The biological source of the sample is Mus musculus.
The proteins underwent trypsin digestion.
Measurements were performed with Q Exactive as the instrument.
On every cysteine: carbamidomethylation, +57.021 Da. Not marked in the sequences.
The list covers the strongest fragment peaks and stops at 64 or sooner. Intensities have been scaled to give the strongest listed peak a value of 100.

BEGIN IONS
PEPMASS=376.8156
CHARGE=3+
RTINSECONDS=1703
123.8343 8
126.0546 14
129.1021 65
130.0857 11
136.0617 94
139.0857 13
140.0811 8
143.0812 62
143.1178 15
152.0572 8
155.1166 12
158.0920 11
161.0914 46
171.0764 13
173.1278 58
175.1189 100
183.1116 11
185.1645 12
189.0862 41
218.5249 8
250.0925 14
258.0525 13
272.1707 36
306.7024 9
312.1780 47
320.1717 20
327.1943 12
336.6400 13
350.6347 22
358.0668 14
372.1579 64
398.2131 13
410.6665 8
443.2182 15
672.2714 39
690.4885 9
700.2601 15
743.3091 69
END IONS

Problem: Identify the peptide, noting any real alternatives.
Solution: STVAS[+79.9663]CMHR
Confidence: near certain, 99%

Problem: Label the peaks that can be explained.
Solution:
y1-NH3 158.0920
a2 161.0914
b2-H2O 171.0764
y1 175.1189
b2 189.0862
y2 312.1780
y5-H3PO4²⁺ 336.6400
y6-H3PO4²⁺ 372.1579
y3 443.2182
y5-H3PO4 672.2714
y6-H3PO4 743.3091

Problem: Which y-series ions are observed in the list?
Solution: y1, y2 and y3.

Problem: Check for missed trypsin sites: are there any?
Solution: No missed cleavages.

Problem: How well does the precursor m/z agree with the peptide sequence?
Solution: The expected m/z is 376.8157, making the error -0.3 ppm.

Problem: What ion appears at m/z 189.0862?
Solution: That peak, m/z 189.0862, is b2: the first 2 residues (ST), charge 1+.